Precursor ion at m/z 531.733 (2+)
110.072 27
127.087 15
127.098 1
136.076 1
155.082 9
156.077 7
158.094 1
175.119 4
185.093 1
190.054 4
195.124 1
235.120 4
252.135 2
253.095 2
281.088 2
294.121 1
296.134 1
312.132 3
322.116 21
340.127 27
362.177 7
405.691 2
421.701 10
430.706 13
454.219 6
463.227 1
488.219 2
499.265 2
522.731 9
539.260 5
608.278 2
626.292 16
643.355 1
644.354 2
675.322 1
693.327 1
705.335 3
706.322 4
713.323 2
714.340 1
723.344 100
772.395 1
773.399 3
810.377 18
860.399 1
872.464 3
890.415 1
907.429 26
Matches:
  SDHPSGGSYR (99%)
Calculated monoisotopic mass: 1061.4526 Da | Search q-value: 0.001 | Specificity: one end was not made by the enzyme
Annotated peaks: 175.119 is y(1) +R | 539.260 is y(5) | 626.292 is y(6) +S | 723.344 is y(7) +P | 362.177 is y(7)^2 | 860.399 is y(8) +H | 430.706 is y(8)^2 | 488.219 is y(9)^2 +D | 340.127 is b(3) +SDH | 158.094 is y(1)-NH3 | 608.278 is y(6)-H2O | 705.335 is y(7)-H2O | 706.322 is y(7)-NH3 | 421.701 is y(8)-H2O^2 | 322.116 is b(3)-H2O | 312.132 is a(3) | 522.731 is parent-H2O^2 | 185.093 is internal-PS | 235.120 is internal-HP | 253.095 is internal-DH | 110.072 is imm(H) | 136.076 is imm(Y)

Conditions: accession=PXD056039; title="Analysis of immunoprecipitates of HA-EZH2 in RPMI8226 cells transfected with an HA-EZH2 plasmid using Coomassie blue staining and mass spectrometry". Derived from Homo sapiens. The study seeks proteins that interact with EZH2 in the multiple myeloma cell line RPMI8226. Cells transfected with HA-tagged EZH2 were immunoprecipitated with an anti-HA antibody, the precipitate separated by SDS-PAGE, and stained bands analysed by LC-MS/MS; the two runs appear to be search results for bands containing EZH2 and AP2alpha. Experimental condition: strain: RPMI8226; material: myeloma cell line immunoprecipitate; genotype: transfected with HA-EZH2 plasmid; treatment: anti-HA immunoprecipitation (bait HA-EZH2); extract: anti-HA immunoprecipitate, SDS-PAGE gel band, trypsin digest. Protein cleavage by trypsin. These are HCD spectra acquired on LTQ Orbitrap.